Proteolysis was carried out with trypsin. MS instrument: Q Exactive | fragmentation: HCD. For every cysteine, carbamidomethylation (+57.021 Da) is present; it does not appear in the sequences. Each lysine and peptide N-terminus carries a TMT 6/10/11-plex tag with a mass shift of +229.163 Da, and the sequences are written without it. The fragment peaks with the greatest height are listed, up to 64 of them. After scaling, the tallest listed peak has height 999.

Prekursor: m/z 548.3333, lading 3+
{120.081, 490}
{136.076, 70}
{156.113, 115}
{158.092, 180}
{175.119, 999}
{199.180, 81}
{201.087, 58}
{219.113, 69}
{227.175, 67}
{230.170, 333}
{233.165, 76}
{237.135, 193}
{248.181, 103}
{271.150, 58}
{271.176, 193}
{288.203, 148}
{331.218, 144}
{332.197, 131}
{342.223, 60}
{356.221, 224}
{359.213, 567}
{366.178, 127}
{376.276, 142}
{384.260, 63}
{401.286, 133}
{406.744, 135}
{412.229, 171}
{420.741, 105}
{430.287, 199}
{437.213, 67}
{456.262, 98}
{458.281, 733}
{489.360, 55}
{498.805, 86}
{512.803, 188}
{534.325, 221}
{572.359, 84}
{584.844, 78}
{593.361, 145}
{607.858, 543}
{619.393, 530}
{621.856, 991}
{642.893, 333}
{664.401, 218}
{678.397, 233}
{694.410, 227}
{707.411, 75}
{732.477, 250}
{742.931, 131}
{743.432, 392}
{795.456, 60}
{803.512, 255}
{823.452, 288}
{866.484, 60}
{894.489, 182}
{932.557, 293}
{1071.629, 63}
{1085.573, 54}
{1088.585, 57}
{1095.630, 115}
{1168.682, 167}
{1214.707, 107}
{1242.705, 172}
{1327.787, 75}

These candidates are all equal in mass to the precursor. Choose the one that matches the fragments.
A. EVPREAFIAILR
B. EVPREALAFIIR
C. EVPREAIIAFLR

Result: B, EVPREALAFIIR. Ion matches (b and y): 16 for A, 19 for B and 15 for C.

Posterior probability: 99%
Identified fragments: imm. F (120.081), y1-NH3+ (158.092), y1+ (175.119), internal II-CO (199.180), internal EA (201.087), internal AF (219.113), internal II (227.175), cleaved tag (230.170), y2-NH3+ (271.176), y2+ (288.203), a1+ (331.218), internal LAF (332.197), b4++ (356.221), b1+ (359.213), y3-NH3+ (384.260), y3+ (401.286), b5-NH3++ (412.229), b5++ (420.741), a2+ (430.287), b6++ (456.262), b2+ (458.281), b7++ (512.803), y10-NH3++ (584.844), y10++ (593.361), y5+ (619.393), b9++ (621.856), y11++ (642.893), b10++ (678.397), b4-NH3+ (694.410), y6+ (732.477), y7+ (803.512), b5-NH3+ (823.452), b6-NH3+ (894.489), y8+ (932.557), y9-NH3+ (1071.629), b8+ (1095.630), y10-NH3+ (1168.682), a9+ (1214.707), b9+ (1242.705)